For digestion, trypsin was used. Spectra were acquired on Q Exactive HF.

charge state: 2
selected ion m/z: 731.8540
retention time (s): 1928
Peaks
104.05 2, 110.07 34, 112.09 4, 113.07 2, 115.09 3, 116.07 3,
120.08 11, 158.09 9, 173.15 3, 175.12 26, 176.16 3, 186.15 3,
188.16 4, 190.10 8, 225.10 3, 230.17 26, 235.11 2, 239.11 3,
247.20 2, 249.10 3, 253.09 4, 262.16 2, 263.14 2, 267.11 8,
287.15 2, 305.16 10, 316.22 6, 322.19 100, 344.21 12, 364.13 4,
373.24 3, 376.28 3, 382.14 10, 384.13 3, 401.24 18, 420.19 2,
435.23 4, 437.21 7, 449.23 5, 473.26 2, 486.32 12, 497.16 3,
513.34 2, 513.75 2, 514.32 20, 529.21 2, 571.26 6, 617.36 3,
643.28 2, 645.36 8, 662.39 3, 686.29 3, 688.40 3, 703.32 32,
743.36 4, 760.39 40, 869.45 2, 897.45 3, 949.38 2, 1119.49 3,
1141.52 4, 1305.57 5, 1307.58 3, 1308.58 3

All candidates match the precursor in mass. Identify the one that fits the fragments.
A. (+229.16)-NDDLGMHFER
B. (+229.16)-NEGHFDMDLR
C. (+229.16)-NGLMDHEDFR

C fits best.

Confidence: high, 99%
Peak annotations: 322.19 = y2, 760.39 = b5, 110.07 = imm(H), 703.32 = y5, 230.17 = cleaved tag, 175.12 = y1, 514.32 = b3, 401.24 = b2, 486.32 = a3, 344.21 = b1, 120.08 = imm(F), 305.16 = y2-NH3, 382.14 = int(DHE), 158.09 = y1-NH3, 267.11 = int(HE), 645.36 = b4, 437.21 = y3, 316.22 = a1, 571.26 = b8++, 449.23 = b6++, 364.13 = int(DHE-H2O), 743.36 = b5-NH3, 112.09 = imm(R-NH3), 253.09 = int(DH), 1141.52 = b8, 249.10 = int(HE-H2O), 686.29 = y5-NH3, 897.45 = b6, 384.13 = int(MDH), 497.16 = int(DHED), 373.24 = a2, 225.10 = int(DH-CO), 1119.49 = y9, 239.11 = int(HE-CO), 617.36 = a4, 529.21 = int(HEDF), 104.05 = imm(M), 869.45 = a6, 420.19 = y3-NH3, 513.75 = b7++, 949.38 = y7